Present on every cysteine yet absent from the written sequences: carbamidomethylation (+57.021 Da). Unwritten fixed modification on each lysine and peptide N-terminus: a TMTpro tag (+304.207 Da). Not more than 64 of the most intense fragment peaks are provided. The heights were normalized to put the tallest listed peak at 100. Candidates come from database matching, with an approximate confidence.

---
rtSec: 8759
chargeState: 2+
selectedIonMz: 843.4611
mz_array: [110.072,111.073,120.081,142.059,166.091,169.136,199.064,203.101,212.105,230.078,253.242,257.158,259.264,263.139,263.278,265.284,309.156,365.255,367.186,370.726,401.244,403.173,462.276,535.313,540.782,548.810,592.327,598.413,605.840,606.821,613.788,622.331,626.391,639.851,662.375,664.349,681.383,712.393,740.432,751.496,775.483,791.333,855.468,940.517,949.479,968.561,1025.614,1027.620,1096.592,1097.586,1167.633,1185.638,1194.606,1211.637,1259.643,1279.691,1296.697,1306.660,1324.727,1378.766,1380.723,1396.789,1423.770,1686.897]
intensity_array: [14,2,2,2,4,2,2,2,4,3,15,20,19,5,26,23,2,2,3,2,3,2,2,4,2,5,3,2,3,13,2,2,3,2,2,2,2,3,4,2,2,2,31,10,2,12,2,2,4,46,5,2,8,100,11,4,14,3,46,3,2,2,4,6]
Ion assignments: {"263.139": "y2+ +PF", "626.391": "b3+ +AHL", "740.432": "b4+ +N", "855.468": "b5+ +D", "968.561": "b6+ +I", "1097.586": "b7+ +E", "1211.637": "b8+ +N", "1324.727": "b9+ +I", "1423.770": "b10+ +V", "712.393": "b10++", "540.782": "b7-NH3++", "1194.606": "b8-NH3+", "230.078": "internal ND", "110.072": "imm(H)", "120.081": "imm(F)"}
Suggested sequence: AHLNDIENIVPF (prob. 0.99)
Modified residues: only the fixed ones
Bond coverage: 8 of 11
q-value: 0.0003
Precursor neutral mass: 1684.908 Da
Termini: one end was not made by the enzyme

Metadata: The sample comes from Cricetulus griseus. The sample: run type: fraction series; strain: CHO-K1 GS; material: cells; extract: tryptic peptides, high pH reversed-phase fraction; fraction: fraction 2. Proteins were subjected to digestion with trypsin. Measurements were performed with timsTOF Pro as the instrument.